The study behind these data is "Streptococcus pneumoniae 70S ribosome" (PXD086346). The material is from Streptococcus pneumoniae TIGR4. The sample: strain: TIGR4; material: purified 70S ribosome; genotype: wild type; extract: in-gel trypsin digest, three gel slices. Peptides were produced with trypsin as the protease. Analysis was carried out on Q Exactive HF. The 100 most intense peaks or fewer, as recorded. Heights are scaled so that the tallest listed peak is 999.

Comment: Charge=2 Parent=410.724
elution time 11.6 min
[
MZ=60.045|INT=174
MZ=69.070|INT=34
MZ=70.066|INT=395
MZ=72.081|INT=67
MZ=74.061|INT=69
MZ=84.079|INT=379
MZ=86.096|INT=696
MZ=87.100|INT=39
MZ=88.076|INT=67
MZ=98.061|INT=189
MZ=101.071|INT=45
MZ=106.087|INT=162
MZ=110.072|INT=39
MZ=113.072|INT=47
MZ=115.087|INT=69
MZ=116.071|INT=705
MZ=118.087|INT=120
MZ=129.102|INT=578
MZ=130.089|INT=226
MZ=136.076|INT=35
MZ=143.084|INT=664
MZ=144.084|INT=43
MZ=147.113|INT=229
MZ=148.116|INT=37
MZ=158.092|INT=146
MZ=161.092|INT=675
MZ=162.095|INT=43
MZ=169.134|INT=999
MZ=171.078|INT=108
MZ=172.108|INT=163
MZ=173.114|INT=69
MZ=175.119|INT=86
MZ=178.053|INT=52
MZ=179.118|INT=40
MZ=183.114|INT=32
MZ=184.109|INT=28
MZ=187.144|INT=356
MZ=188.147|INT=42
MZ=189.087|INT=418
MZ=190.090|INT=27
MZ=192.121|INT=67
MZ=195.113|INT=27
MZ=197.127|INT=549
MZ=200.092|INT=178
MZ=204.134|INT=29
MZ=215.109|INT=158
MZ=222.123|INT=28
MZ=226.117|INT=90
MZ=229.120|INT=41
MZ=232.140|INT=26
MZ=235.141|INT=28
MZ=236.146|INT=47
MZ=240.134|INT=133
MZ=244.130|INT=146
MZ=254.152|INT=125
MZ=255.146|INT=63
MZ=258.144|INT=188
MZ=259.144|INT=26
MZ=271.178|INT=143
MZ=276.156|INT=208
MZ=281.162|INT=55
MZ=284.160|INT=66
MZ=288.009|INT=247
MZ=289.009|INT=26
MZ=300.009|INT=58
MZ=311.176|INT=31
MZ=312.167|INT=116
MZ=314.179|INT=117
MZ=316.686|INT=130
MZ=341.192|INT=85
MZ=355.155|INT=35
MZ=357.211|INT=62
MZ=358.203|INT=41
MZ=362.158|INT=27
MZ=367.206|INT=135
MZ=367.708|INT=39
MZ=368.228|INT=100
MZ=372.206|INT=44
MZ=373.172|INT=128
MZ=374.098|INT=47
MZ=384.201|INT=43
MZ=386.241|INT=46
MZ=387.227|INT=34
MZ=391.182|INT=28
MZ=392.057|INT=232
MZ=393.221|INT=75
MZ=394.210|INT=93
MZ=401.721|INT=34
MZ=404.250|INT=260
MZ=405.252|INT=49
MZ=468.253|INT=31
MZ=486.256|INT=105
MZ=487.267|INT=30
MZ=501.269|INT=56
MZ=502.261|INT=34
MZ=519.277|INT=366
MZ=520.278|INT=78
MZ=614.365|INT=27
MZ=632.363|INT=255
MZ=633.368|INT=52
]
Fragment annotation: 60.05 a(1), 74.06 imm T, 86.10 imm L/I, 87.10 imm L/I+i, 129.10 y(1)-H2O, 130.09 y(1)-NH3, 147.11 y(1), 148.12 y(1)+i, 161.09 a(2), 162.10 a(2)+i, 171.08 b(2)-H2O, 189.09 b(2), 190.09 b(2)+i, 258.14 y(2)-H2O, 276.16 y(2), 284.16 b(3)-H2O, 316.69 y(5)^2, 357.21 IDK internal, 358.20 y(6)-H2O^2, 367.21 y(6)^2, 367.71 y(6)^2+i, 373.17 DKE internal, 386.24 y(3)-H2O, 387.23 y(3)-NH3, 401.72 p-H2O^2, 404.25 y(3), 405.25 y(3)+i, 486.26 IDKE internal, 501.27 y(4)-H2O, 519.28 y(4), 520.28 y(4)+i, 632.36 y(5), 633.37 y(5)+i
Peptide call: STIDKEK
How sure: 99%
Mods: none | Formula: C34H61N9O14 | Order not shown by the fragments: none